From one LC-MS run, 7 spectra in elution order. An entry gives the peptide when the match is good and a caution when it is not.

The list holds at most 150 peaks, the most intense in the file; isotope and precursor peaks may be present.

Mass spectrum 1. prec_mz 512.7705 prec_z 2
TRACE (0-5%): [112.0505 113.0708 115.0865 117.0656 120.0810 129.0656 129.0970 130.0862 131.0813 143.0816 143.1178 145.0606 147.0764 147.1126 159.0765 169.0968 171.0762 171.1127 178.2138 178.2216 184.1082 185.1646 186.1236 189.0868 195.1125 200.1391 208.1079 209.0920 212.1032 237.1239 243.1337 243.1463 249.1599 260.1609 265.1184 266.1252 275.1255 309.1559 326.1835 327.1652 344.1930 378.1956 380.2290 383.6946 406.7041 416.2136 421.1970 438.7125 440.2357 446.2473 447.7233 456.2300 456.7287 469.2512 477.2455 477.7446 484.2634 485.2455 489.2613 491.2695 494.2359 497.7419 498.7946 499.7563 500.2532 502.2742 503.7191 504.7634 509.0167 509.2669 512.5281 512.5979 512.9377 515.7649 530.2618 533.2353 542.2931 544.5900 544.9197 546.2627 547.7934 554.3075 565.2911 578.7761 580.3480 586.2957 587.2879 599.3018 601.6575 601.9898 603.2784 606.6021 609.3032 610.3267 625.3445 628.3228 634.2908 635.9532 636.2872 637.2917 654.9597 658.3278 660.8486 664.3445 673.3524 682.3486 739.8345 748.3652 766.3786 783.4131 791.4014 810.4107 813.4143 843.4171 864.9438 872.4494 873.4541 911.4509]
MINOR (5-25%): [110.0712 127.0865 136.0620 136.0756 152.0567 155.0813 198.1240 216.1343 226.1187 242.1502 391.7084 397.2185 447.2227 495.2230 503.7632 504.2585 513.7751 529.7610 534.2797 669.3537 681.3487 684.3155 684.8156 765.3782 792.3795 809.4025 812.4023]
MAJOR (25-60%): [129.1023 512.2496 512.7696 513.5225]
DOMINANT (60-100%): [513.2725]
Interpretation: SKQFHHQL (prob. 0.99)
Explained peaks: precursor++ (512.7696) | y(6) (809.4025) | b(7)++ (447.2227) | y(3) (397.2185) | b(2) (216.1343) | b(6) (765.3782) | precursor-NH3++ (504.2585) | y(5) (681.3487) | y(6)-NH3 (792.3795) | y(2)-H2O (242.1502) | H immonium (110.0712) | precursor-H2O++ (503.7632) | b(2)-H2O (198.1240) | y(4) (534.2797) | b(5) (628.3228) | b(3)-H2O (326.1835) | b(7)++ isotope (447.7233) | y(5) isotope (682.3486) | y(2)-NH3 (243.1337) | b(3) (344.1930) | y(6) isotope (810.4107) | b(6)-NH3 (748.3652) | b(6) isotope (766.3786) | precursor-NH3++ isotope (504.7634) | b(4) (491.2695) | b(7)-NH3++ (438.7125) | y(7)++ (469.2512) | y(2) (260.1609) | b(3)-NH3 (327.1652) | F immonium (120.0810)

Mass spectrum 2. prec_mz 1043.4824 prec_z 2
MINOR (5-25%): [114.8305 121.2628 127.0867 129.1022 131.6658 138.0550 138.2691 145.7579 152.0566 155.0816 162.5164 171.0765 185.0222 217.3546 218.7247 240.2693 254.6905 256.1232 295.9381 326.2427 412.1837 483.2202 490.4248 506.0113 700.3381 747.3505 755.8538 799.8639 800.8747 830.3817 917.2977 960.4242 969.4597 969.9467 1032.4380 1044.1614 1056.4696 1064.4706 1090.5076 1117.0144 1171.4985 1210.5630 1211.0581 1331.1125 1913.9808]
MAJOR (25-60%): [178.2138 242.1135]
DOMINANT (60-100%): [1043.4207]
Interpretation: none found

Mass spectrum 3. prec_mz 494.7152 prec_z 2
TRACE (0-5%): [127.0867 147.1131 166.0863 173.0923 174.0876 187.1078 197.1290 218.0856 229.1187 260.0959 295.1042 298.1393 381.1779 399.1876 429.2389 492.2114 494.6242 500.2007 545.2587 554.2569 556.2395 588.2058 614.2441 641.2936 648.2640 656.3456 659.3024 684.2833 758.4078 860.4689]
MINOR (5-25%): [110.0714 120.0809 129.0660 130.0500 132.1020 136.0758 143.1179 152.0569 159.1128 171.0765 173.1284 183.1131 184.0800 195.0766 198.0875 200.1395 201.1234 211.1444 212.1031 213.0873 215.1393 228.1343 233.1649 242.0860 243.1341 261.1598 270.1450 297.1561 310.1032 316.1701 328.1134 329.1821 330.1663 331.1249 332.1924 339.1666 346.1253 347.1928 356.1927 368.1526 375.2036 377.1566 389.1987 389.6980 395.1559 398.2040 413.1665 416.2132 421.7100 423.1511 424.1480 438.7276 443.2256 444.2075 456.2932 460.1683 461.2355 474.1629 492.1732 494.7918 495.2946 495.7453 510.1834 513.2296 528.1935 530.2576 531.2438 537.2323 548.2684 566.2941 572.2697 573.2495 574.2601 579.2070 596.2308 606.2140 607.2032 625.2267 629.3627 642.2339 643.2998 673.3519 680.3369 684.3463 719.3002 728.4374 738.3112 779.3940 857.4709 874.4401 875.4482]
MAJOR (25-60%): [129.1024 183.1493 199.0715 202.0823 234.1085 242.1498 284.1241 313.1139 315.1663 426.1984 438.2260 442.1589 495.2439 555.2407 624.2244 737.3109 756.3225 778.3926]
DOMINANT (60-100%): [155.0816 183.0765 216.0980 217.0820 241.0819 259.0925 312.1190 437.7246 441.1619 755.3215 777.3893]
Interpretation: DPAEDNIQS (prob. 0.95)
Explained peaks: b(7) (755.3215) | y(2)-NH3 (217.0820) | y(2)-H2O (216.0980) | y(2) (234.1085) | b(6)-H2O (624.2244) | b(7) isotope (756.3225) | b(3) (284.1241) | b(7)-H2O (737.3109) | b(5) (528.1935) | b(5)-H2O (510.1834) | y(4)-H2O (443.2256) | y(4)-NH3 (444.2075) | y(3)-H2O (329.1821) | b(6) (642.2339) | y(3)-NH3 (330.1663) | b(6)-H2O isotope (625.2267) | b(4) (413.1665) | y(3) (347.1928) | b(7)-H2O isotope (738.3112) | b(4)-H2O (395.1559) | int. NIQ (356.1927) | b(2) (213.0873) | y(4) (461.2355) | b(2)-H2O (195.0766) | int. PAE (298.1393) | y(2)-NH3 isotope (218.0856) | a(6) (614.2441) | a(5) (500.2007)

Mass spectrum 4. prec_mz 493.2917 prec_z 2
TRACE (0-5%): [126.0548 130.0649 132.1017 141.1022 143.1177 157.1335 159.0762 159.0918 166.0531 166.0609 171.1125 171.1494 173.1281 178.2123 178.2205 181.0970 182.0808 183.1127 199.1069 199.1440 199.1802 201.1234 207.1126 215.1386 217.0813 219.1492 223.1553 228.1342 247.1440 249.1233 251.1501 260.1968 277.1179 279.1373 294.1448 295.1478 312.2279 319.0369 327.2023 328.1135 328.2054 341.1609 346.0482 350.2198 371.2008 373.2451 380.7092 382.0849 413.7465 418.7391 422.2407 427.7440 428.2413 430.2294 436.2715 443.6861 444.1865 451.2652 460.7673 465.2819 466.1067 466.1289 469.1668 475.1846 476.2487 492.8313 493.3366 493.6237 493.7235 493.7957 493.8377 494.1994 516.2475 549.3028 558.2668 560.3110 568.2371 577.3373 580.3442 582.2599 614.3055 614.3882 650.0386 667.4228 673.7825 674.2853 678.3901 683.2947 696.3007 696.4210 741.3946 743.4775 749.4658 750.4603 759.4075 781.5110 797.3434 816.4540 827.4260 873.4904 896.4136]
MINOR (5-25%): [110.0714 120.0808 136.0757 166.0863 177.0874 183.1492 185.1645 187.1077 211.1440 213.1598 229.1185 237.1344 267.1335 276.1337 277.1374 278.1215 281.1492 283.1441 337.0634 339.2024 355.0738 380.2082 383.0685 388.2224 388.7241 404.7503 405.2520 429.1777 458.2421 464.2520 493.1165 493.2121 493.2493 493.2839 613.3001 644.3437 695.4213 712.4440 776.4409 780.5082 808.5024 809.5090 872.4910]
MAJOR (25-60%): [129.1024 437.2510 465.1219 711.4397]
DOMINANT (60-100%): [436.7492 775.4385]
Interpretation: IPPTLGM(+15.99)KI (prob. 0.98)
Explained peaks: y(8)++ (436.7492) | y(7) (775.4385) | y(8)++ isotope (437.2510) | y(7)-CH4SO (711.4397) | a(2) (183.1492) | y(7) isotope (776.4409) | y(8)-CH4SO++ (404.7503) | b(2) (211.1440) | y(7)++ (388.2224) | y(8) (872.4910) | y(7)-CH4SO isotope (712.4440) | y(8)-CH4SO++ isotope (405.2520) | int. PTLGM(+15.99)K (644.3437) | int. PPTLGM(+15.99) (613.3001) | y(4) (464.2520) | y(7)++ isotope (388.7241) | y(6) (678.3901) | y(1) (132.1017) | y(5) (577.3373) | b(8)++ (427.7440) | y(2) (260.1968) | y(8) isotope (873.4904) | b(8)++ isotope (428.2413) | b(8)-H2O++ (418.7391) | y(5)-NH3 (560.3110) | int. PTLGM(+15.99) (516.2475) | y(6)-CH4SO (614.3882) | int. PPTLGM(+15.99) isotope (614.3055)

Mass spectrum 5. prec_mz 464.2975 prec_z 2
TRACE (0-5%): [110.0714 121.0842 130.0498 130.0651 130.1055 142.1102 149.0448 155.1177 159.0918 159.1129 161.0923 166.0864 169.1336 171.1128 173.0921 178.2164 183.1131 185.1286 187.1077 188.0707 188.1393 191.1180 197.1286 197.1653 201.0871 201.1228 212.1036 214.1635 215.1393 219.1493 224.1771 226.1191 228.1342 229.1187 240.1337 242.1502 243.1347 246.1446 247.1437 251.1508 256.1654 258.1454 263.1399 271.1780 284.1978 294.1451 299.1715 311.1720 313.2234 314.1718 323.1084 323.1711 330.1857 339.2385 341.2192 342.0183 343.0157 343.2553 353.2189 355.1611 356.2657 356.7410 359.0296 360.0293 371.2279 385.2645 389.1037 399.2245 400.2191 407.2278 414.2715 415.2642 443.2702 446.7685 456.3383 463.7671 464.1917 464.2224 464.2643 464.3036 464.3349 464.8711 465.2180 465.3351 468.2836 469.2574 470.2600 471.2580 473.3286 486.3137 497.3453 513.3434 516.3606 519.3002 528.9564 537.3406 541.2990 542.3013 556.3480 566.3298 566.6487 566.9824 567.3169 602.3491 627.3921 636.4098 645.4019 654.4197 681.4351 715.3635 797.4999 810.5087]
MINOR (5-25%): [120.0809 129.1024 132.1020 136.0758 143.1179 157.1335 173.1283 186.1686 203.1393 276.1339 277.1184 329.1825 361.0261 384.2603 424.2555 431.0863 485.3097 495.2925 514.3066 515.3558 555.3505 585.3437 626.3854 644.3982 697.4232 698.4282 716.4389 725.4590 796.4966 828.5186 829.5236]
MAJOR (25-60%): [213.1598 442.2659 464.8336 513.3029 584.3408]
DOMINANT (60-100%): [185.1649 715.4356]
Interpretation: VLAEKLAAI (prob. 0.98)
Explained peaks: a(2) (185.1649) | y(7) (715.4356) | b(2) (213.1598) | int. LAEK (442.2659) | y(7) isotope (716.4389) | y(7)-H2O (697.4232) | y(1) (132.1020) | y(6) (644.3982) | y(8) (828.5186) | int. AEK (329.1825) | y(5) (515.3558) | int. KLAA (384.2603) | a(2) isotope (186.1686) | y(2) (203.1393) | y(6)-H2O (626.3854) | y(7)-H2O isotope (698.4282) | b(8) (796.4966) | y(8) isotope (829.5236) | b(7) (725.4590) | int. EK-H2O (240.1337) | int. KLA (313.2234) | int. LAEK isotope (443.2702) | y(2)-H2O (185.1286) | int. AE (201.0871) | y(3)-H2O (256.1654) | y(6) isotope (645.4019) | y(6)-H2O isotope (627.3921) | int. EK (258.1454) | int. KLAA isotope (385.2645) | b(2) isotope (214.1635) | b(3) (284.1978) | int. AEK-H2O (311.1720) | int. EKL (371.2279) | b(6) (654.4197) | int. AE-CO (173.0921) | y(8)-H2O (810.5087) | int. LAE (314.1718) | y(5) isotope (516.3606) | b(6)-H2O (636.4098) | int. AEK isotope (330.1857) | b(8) isotope (797.4999) | int. EKL-H2O (353.2189)

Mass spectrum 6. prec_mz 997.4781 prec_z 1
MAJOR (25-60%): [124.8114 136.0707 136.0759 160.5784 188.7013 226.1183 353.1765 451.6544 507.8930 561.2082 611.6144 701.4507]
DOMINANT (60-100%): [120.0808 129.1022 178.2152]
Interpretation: no peptide assigned

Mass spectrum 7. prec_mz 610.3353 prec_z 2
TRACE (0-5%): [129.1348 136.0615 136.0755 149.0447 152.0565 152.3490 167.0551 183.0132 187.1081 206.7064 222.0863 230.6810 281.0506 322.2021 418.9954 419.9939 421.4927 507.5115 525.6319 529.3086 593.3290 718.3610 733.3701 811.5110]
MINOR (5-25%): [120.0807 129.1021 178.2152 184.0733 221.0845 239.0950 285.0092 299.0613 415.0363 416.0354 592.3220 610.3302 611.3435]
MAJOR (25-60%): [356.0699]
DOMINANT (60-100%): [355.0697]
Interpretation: no peptide assigned

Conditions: The sample originates from Homo sapiens. The study maps HLA class I peptides presented by primary hepatocytes isolated from liver tissue of patients with HBV infection and/or hepatocellular carcinoma, to find HBV-derived and tumour-associated antigen peptides for immunotherapy. Hepatocytes from tumour-free and tumour tissues were isolated without perfusion, HLA-I complexes were immunoprecipitated, and the eluted peptides were identified by LC-MS/MS. Recorded for this sample: extract: HLA-I bound peptides (immunoprecipitation). Enzyme: none (no digestion step). Peptides were fragmented with HCD and the spectra were recorded on Orbitrap Fusion Lumos.